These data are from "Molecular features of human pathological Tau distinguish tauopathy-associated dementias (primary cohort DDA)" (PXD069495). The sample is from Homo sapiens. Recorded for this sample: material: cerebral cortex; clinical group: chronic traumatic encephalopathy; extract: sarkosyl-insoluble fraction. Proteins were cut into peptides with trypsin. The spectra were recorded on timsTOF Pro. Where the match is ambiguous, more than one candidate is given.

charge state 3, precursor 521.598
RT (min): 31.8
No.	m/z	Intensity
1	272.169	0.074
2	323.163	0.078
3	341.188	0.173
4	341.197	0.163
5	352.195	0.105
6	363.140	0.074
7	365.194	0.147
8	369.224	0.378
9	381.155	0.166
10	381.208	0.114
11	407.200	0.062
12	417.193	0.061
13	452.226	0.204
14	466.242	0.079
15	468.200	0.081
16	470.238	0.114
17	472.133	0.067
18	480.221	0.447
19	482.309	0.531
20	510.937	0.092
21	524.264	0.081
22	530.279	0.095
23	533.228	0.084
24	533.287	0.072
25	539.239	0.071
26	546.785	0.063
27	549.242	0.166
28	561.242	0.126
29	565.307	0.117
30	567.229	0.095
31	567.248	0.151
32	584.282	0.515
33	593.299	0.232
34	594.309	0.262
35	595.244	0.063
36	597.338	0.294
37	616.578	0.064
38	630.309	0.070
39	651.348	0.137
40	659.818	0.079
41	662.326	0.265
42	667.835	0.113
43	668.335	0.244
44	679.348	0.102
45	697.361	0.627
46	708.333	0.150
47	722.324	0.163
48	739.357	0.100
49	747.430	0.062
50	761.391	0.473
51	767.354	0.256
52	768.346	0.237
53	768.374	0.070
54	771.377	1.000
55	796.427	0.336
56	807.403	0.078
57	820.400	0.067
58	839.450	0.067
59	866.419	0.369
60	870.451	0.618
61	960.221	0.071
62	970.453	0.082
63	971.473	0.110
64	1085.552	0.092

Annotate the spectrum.
341.197 [y3 +HGK], 470.238 [y4 +E], 584.282 [y5 +N], 697.361 [y6 +I], 796.427 [y7 +V], 667.835 [y11++], 480.221 [b4], 593.299 [b5 +I], 767.354 [b6 +C[Propionamide]], 866.419 [b7 +V], 452.226 [y4-H2O], 567.248 [y5-NH3], 679.348 [y6-H2O], 533.287 [y9-H2O++], 565.307 [a5], 739.357 [a6], 363.140 [internal NEH-H2O], 365.194 [internal LNH], 381.155 [internal NEH], 524.264 [internal HIC[Propionamide]V], 539.239 [internal NHIC[Propionamide]]

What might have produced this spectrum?
DLNHIC[Propionamide]VINEHGK
Match confidence: almost certain, 99%

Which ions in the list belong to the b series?
b4, b5, b6 and b7.

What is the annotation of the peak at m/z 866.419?
What appears at m/z 866.419 is b7, namely the first 7 residues (DLNHICV), charge 1+.